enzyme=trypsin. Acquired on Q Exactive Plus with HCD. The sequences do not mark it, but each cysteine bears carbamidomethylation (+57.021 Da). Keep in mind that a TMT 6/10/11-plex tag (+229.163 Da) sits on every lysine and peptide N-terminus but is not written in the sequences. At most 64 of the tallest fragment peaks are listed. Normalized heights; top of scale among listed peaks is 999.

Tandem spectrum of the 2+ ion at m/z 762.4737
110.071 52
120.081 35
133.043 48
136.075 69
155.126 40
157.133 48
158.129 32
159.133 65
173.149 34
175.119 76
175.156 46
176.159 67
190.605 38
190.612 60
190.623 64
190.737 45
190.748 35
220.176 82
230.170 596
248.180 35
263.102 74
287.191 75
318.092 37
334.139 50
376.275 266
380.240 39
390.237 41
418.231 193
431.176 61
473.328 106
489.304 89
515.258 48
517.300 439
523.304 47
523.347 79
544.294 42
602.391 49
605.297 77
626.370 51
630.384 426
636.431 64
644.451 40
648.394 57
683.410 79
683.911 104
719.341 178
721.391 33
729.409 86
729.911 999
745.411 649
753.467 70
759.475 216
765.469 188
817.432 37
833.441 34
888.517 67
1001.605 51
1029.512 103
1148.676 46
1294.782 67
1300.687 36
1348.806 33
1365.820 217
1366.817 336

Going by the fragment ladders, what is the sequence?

The uncharged mass of the precursor at m/z 762.4737 (2+) is 1522.933 Da.

y series, read from the C-terminus, beginning at water plus a proton (19.018):
y1 376.275: +357.257 = K(+229.16)
y2 523.347: +147.072 = F
y3 636.431: +113.084 = L/I
y4 765.469: +129.038 = E
End of the y ladder to MH+: 758.47 = residues left unassigned

Series: b; read from: N-terminus; start: a proton (1.007):
b1 287.191: +286.184 = G with the terminal +229.16
b2 644.451: +357.260 = K(+229.16)
b3 759.475: +115.024 = D
b4 888.517: +129.042 = E
b5 1001.605: +113.088 = L/I
b6 1148.676: +147.071 = F
MH+ less water exceeds the last b ion by 357.25, corresponding to K(+229.16)

The matched sequence, GKDEIFK, has a theoretical mass of 1522.933 Da. The masses do not tell L from I, so that choice is not read from the ladders.

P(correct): 99%
Labelled peaks: 120.081 -> imm(F); 230.170 -> tag ion; 287.191 -> b1; 376.275 -> y1; 523.347 -> y2; 636.431 -> y3; 644.451 -> b2; 753.467 -> precursor-H2O^2; 759.475 -> b3; 765.469 -> y4; 888.517 -> b4; 1001.605 -> b5; 1148.676 -> b6